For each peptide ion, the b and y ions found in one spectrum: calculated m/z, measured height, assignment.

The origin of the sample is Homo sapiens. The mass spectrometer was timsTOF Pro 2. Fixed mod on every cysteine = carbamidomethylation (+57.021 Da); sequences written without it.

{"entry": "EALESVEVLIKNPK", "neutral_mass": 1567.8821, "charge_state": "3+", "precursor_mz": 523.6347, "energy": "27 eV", "mzs": [244.166,300.197,314.171,356.739,358.208,406.274,470.795,563.845,599.388,628.366,684.909,712.472,811.540,940.583,1039.651], "intensities": [0.26,0.46,0.38,0.43,0.23,0.38,0.56,1.00,0.33,0.73,0.36,0.70,0.54,0.50,0.23], "ann": ["y2","y5++","b3","y6++","y3","y7++","y8++","y10++","y5","y11++","y12++","y6","y7","y8","y9"]}

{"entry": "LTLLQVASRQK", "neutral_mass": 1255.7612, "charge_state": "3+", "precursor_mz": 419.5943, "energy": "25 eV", "mzs": [216.140,408.738,431.272,518.305,521.822,572.346,589.342,688.410,739.471,816.469,929.553], "intensities": [0.79,0.78,0.62,0.58,0.75,1.00,0.60,0.38,0.69,0.53,0.53], "ann": ["y3++","y7++","y3","y4","y9++","y10++","y5","y6","b7","y7","y8"]}

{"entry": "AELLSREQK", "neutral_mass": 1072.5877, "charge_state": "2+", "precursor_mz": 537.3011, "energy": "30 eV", "mzs": [314.171,404.214,647.347,760.431,799.431,873.515], "intensities": [0.98,1.00,0.96,0.54,0.33,0.40], "ann": ["b3","y3","y5","y6","b7","y7"]}